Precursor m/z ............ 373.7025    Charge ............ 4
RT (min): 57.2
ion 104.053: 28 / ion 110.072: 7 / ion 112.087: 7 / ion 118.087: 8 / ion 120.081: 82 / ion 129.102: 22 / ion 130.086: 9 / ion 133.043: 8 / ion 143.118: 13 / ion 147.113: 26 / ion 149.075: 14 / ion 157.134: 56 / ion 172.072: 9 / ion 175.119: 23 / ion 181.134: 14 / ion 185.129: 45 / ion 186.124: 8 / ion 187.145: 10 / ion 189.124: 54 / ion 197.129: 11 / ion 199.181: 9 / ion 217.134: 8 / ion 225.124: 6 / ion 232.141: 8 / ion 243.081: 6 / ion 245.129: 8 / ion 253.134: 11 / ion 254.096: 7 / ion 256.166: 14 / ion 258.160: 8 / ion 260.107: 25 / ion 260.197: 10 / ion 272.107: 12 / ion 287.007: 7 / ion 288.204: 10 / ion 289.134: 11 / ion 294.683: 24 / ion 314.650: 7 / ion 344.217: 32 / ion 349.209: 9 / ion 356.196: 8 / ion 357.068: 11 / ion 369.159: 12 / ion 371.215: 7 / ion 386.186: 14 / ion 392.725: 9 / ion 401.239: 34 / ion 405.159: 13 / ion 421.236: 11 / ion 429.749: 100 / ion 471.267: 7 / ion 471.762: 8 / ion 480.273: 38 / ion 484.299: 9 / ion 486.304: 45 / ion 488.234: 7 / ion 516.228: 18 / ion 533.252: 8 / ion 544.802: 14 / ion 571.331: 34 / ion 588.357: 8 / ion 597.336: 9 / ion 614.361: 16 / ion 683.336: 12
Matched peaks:
- 175.119: y1 +R
- 232.141: y2 +G
- 130.086: y3(3+) +R
- 588.357: y5 +SI
- 294.683: y5(2+)
- 344.217: y6(2+) +V
- 401.239: y7(2+) +N
- 429.749: y8(2+) +G
- 480.273: y9(2+) +T
- 289.134: b2 +KC(+57.02)
- 386.186: b3 +P
- 533.252: b4 +F
- 371.215: y3-NH3
- 484.299: y4-NH3
- 571.331: y5-NH3
- 392.725: y7-NH3(2+)
- 421.236: y8-NH3(2+)
- 471.267: y9-H2O(2+)
- 471.762: y9-NH3(2+)
- 544.802: y10-H2O(2+)
- 272.107: b2-NH3
- 369.159: b3-NH3
- 516.228: b4-NH3
- 172.072: internal-GN
- 217.134: internal-PF-CO
- 245.129: internal-PF
- 405.159: internal-C(+57.02)PF
- 112.087: immonium R-NH3
- 120.081: immonium F
- 133.043: immonium C(cam)
Best candidate: KC(+57.02)PFTGNVSIRGR
Probability: 99%
Mods: carbamidomethylation on C2
Formula: C63H106N22O18S
Share of listed intensity explained: 52%
Organism: Homo sapiens

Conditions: Source species: Homo sapiens. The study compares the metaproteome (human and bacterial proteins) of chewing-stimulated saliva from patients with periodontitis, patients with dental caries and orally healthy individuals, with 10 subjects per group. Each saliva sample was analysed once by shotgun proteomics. The sample: material: stimulated saliva; extract: LysC and trypsin digest; method: nano-LC C18 reversed phase, Q Exactive HF, top12 DDA HCD. Enzymatic digestion was performed using trypsin. Fragmentation technique: HCD.